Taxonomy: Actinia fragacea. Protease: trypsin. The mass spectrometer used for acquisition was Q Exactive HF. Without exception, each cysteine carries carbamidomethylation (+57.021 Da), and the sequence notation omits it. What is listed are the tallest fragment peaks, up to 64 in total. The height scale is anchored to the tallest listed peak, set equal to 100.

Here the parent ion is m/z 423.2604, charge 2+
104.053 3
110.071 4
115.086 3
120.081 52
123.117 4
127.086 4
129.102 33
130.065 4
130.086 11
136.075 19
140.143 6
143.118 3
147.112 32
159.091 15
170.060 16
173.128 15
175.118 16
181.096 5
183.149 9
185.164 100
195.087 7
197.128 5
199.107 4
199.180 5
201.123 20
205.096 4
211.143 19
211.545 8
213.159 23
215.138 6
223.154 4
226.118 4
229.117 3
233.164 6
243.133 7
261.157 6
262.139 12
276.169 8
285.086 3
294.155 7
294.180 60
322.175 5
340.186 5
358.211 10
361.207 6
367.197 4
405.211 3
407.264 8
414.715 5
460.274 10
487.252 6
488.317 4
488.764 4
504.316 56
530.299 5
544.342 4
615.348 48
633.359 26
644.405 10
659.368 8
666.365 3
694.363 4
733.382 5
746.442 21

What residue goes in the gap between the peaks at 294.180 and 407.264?
The spacing of 113.084 matches leucine or isoleucine (L/I), whose residue mass is 113.084.

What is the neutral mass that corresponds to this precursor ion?
844.506 Da, i.e. (m/z − 1.00728) × 2.

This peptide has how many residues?
Residue count: 7.

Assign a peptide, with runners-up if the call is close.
{"VIEPLFK": "99%"}

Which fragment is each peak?
F immonium (120.08), y1-H2O (129.10), y1-NH3 (130.09), y1 (147.11), PL-CO internal (183.15), a2 (185.16), PL internal (211.14), b2 (213.16), IE-CO internal (215.14), LF-CO internal (233.16), IE internal (243.13), LF internal (261.16), y2-H2O (276.17), y2 (294.18), IEP-H2O internal (322.18), IEP internal (340.19), PLF internal (358.21), y3 (407.26), EPLF internal (487.25), y4 (504.32), y5-H2O (615.35), y5 (633.36), y6 (746.44)

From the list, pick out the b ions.
b2.

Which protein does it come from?
Serine/threonine protein phosphatase 2A regulatory subunit (LOC116300572, A0A6P8I9N9, Actinia tenebrosa), residues 376 to 382.

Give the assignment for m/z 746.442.
Ion y6 is the peak at m/z 746.442: the last 6 residues (IEPLFK), charge 1+.